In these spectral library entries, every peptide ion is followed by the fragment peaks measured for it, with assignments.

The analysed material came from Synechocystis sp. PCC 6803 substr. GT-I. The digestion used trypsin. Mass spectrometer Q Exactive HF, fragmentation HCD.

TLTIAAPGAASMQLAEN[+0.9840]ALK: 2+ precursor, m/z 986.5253
147.113 2 y1
185.128 4 int IA
187.144 15 a2
197.129 3 b2-H2O
215.139 18 b2
226.119 5 int APG
260.197 3 y2
268.165 5 int TIA-H2O
286.176 10 int TIA
297.156 4 int AAPG
298.176 20 b3-H2O
310.213 4
316.187 14 b3
331.234 4 y3
339.203 7
342.202 3
357.213 6 int TIAA
369.213 10
383.265 3
387.224 5
411.260 11 b4-H2O
422.240 15
429.271 3 b4
437.276 3
440.250 21
446.261 6 y4
458.261 8
464.287 6
482.297 14 b5-H2O
500.308 8 b5
508.312 3
525.341 3
526.321 3
535.324 14
553.334 18 b6-H2O
571.346 5 b6
575.304 4 y5
613.320 2
643.287 5
646.341 7 y6
701.356 16 y14²⁺
726.404 3
736.874 5 y15²⁺
756.371 5
759.425 6 y7
827.408 6
887.486 3 y8
956.451 8
956.554 4
1018.525 4 y9
1027.591 3
1071.478 16
1105.555 9 y10
1142.515 6
1176.593 9 y11
1217.103 3
1247.631 4 y12
1255.600 4
1269.673 8
1304.652 6 y13
1383.696 6 y14-H2O
1401.706 100 y14
1472.741 17 y15
1543.780 13 y16
Chance of being right: 99%